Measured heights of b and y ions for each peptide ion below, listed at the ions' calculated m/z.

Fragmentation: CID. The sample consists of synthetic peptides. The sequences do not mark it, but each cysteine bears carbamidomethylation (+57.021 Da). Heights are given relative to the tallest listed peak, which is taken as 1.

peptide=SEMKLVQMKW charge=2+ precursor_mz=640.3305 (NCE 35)
205.097;0.17 (y1)
217.082;0.11 (b2)
333.192;0.21 (y2)
348.122;0.07 (b3)
408.718;0.03 (b7++)
464.233;0.19 (y3)
466.773;0.09 (y7++)
474.238;0.03 (b8++)
476.217;0.17 (b4)
532.293;1.00 (y8++)
538.286;0.14 (b9++)
589.301;0.23 (b5)
592.291;0.28 (y4)
596.815;0.04 (y9++)
688.370;0.77 (b6)
691.360;0.24 (y5)
804.444;0.36 (y6)
816.428;0.32 (b7)
932.539;0.16 (y7)
947.469;0.68 (b8)
1063.579;0.11 (y8)
1075.564;0.36 (b9)

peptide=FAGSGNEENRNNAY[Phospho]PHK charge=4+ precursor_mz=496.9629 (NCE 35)
191.116;0.08 (y3++)
219.113;0.09 (b2)
363.166;0.01 (b4)
381.224;0.07 (y3)
398.512;0.01 (y9+++)
441.526;0.01 (y10+++)
484.540;0.04 (y11+++)
540.243;0.01 (y8++)
541.562;0.05 (y13+++)
570.572;0.03 (y14+++)
588.755;0.01 (b11++)
589.580;1.00 (y15+++)
597.264;0.07 (y9++)
613.259;0.18 (y16+++)
624.254;0.04 (y4)
645.777;0.02 (b12++)
661.786;0.05 (y10++)
663.273;0.02 (b7)
681.295;0.05 (b13++)
695.291;0.01 (y5)
726.307;0.03 (y11++)
802.810;0.02 (b14++)
811.839;0.02 (y13++)

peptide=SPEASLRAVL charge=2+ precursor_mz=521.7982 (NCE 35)
185.092;0.05 (b2)
231.170;0.03 (y2)
314.135;0.07 (b3)
371.198;0.04 (b7++)
385.172;0.07 (b4)
406.717;0.30 (b8++)
429.756;0.02 (y8++)
456.251;1.00 (b9++)
458.309;0.08 (y4)
472.204;0.04 (b5)
478.282;0.15 (y9++)
571.393;0.08 (y5)
585.288;0.01 (b6)
658.425;0.20 (y6)
729.462;0.16 (y7)
741.389;0.06 (b7)
812.426;0.22 (b8)
858.504;0.08 (y8)
911.495;0.14 (b9)

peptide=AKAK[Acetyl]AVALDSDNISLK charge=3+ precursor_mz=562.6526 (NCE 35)
200.139;0.09 (b2)
256.663;0.03 (b5++)
260.197;0.07 (y2)
271.176;0.01 (b3)
306.197;0.05 (b6++)
341.716;0.16 (b7++)
345.195;0.03 (y6++)
347.229;0.24 (y3)
388.711;0.07 (y7++)
398.258;0.55 (b8++)
441.282;0.07 (b4)
446.225;0.19 (y8++)
455.771;0.48 (b9++)
460.313;0.08 (y4)
499.287;0.26 (b10++)
502.767;0.25 (y9++)
512.319;0.16 (b5)
538.285;0.21 (y10++)
556.801;0.09 (b11++)
574.356;0.08 (y5)
587.819;0.02 (y11++)
611.388;0.24 (b6)
613.822;0.13 (b12++)
623.338;0.05 (y12++)
670.364;0.29 (b13++)
682.425;0.39 (b7)
689.383;0.20 (y6)
708.391;0.02 (y13++)
713.880;0.09 (b14++)
743.909;1.00 (y14++)
770.422;0.30 (b15++)
776.415;0.32 (y7)
795.509;0.11 (b8)
807.957;0.03 (y15++)
891.442;0.49 (y8)
910.536;0.04 (b9)
1004.526;0.06 (y9)
1075.563;0.02 (y10)